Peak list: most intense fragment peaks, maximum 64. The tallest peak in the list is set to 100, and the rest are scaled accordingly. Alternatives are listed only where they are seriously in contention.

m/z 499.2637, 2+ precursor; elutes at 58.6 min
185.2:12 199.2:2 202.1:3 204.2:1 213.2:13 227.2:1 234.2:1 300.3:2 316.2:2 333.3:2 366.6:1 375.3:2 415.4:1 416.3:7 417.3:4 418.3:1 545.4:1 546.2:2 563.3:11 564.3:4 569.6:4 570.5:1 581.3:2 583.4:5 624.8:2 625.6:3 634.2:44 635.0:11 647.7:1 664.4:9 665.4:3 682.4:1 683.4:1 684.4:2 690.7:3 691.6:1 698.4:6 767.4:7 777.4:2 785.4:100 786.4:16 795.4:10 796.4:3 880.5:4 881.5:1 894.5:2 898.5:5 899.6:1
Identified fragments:
y5: 583.4
y6 +D: 698.4
y7 +S: 785.4
y8 +L: 898.5
b2 +VL: 213.2
y7-18: 767.4
y8-18: 880.5
a2: 185.2
y7+i: 786.4
y8+i: 899.6
Suggested sequence: VLSDTTFSK (99%)
Chemical formula: C44H72N10O16; Mass error: +0.1 ppm; Backbone bonds with an ion: 4 of 8; Species: Bdellovibrio bacteriovorus; Residues the ladder does not order: T5-K9

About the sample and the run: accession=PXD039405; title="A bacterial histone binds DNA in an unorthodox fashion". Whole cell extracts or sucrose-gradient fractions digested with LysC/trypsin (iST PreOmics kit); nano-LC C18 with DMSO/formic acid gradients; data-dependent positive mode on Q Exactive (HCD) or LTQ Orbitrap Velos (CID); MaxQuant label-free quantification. Proteolysis: trypsin. Peptides were fragmented with CID. Fragment masses are of low resolution, good to about 0.5 m/z.